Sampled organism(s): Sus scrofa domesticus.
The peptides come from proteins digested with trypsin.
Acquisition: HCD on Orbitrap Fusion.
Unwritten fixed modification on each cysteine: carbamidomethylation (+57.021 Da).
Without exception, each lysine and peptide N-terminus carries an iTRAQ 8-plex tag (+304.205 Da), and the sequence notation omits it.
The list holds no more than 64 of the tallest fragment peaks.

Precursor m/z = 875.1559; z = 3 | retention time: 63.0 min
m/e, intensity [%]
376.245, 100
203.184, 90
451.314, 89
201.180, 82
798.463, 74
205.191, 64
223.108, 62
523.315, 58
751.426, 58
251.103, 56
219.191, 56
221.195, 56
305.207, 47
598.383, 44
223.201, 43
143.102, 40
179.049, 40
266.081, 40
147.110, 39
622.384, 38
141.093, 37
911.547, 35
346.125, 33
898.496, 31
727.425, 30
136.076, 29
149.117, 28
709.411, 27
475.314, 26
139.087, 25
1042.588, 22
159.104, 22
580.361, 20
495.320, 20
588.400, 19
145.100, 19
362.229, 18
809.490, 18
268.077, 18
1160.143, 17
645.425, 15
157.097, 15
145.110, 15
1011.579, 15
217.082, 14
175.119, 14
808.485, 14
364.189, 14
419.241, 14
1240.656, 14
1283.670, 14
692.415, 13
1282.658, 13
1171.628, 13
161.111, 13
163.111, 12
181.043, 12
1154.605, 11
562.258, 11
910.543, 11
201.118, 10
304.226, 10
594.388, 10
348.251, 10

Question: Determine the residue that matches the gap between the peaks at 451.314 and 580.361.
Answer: Delta = 129.047; match: glutamate (E) (residue mass 129.043).

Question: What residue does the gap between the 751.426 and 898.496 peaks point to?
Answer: Difference 147.070, in line with phenylalanine (F) (residue mass 147.068).

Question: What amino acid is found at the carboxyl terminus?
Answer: Lysine (K)

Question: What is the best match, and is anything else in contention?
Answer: {"AFVEFLNDEIKEEK": 0.99}

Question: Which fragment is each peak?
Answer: 451.314: y1, 580.361: y2, 692.415: y6^2+, 376.245: b1, 523.315: b2, 622.384: b3, 751.426: b4, 898.496: b5, 1011.579: b6, 1240.656: b8, 348.251: a1, 495.320: a2, 594.388: a3